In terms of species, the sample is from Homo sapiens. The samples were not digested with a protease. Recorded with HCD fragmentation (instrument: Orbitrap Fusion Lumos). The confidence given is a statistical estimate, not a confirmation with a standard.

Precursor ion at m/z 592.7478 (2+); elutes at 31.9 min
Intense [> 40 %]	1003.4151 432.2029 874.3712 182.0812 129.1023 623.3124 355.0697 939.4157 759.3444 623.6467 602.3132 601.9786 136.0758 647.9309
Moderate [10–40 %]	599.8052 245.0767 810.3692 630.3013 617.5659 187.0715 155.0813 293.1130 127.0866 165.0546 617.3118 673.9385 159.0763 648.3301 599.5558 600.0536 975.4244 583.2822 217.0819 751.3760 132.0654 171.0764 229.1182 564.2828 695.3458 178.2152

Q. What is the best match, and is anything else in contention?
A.
* RQM[Oxidation]PTEDEY 99%

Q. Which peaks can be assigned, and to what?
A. b(8) 1003.42; b(3) 432.20; b(7) 874.37; y(1) 182.08; b(8)-CH4SO 939.42; b(6) 759.34; imm. Y 136.08; b(7)-CH4SO 810.37; b(5) 630.30; y(2)-H2O 293.11; a(8) 975.42; b(6)-CH4SO 695.35

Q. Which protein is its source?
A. Tumor necrosis factor receptor superfamily member 11A (TNFRSF11A, Q9Y6Q6), residues 341 to 349.

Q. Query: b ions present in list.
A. b3, b5, b6, b7 and b8.